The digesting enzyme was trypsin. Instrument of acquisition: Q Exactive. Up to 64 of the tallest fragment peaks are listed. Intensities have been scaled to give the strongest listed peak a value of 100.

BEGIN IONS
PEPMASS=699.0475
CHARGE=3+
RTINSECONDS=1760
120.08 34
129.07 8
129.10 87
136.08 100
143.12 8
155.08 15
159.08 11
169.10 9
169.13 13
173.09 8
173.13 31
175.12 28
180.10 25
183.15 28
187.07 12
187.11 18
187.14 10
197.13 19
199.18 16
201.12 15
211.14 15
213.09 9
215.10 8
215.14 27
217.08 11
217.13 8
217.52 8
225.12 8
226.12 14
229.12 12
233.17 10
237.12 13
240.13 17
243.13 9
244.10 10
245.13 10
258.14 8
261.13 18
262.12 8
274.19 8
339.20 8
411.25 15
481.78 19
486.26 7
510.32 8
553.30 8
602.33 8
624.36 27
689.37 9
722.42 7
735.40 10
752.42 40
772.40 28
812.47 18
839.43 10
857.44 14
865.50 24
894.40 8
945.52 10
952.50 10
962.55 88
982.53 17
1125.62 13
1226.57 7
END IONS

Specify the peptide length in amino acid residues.
It contains 18 residues.

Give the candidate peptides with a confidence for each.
{"EIEKATQGIYPLQNVHVR": "confident"}

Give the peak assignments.
136.08 → imm Y
962.55 → y(8)
752.42 → y(6)
183.15 → PL-CO internal
175.12 → y(1)
624.36 → y(5)
215.14 → a(2)
865.50 → y(7)
481.78 → y(8)++
261.13 → YP internal
240.13 → EK-H2O internal
211.14 → PL internal
411.25 → y(3)
155.08 → AT-H2O internal
857.44 → b(8)
1125.62 → y(9)
735.40 → y(6)-NH3
945.52 → y(8)-NH3
839.43 → b(8)-H2O
952.50 → b(9)-H2O
689.37 → PLQNVH internal
243.13 → b(2)
553.30 → b(5)-H2O
173.09 → AT internal
510.32 → y(4)
339.20 → PLQ internal
225.12 → b(2)-H2O
274.19 → y(2)
258.14 → EK internal

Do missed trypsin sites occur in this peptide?
1 altogether: after K4.